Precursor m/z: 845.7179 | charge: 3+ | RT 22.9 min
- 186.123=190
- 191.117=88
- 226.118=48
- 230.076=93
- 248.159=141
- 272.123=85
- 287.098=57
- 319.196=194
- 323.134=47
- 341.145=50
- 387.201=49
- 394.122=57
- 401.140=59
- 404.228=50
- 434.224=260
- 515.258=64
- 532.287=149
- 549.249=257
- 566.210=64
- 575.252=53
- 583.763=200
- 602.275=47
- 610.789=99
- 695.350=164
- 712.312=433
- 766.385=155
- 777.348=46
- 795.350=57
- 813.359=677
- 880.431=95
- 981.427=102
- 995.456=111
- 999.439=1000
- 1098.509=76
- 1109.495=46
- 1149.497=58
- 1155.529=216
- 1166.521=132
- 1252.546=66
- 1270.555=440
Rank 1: (+57.02)-AFKQYANDNGVDGVWTYDDATK
Reliability: 50%
Close rivals: AFK(+57.02)QYANDNGVDGVWTYDDATK - 20%; none of these - 30%
Observed mass: 2534.132 Da
Peak assignments for the first candidate: 230.076 internal ND; 248.159 y2; 272.123 internal GVD; 287.098 internal DNG; 319.196 y3; 387.201 b3-NH3; 394.122 internal YDD; 401.140 internal NDNG; 404.228 b3; 434.224 y4; 515.258 b4-NH3; 532.287 b4; 549.249 y5; 575.252 b10-NH3(2+); 583.763 b10(2+); 695.350 b5; 712.312 y6; 766.385 b6; 795.350 y7-H2O; 813.359 y7; 880.431 b7; 981.427 y8-H2O; 995.456 b8; 999.439 y8; 1098.509 y9; 1109.495 b9; 1149.497 b10-NH3; 1155.529 y10; 1166.521 b10; 1252.546 y11-H2O; 1270.555 y11

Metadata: Species of origin: Mus musculus. Conditions of this sample: treatment: anti-DBT antibody pull-down. Enzymatic digestion was performed using trypsin. The spectra come from Q Exactive, and fragmentation was by HCD.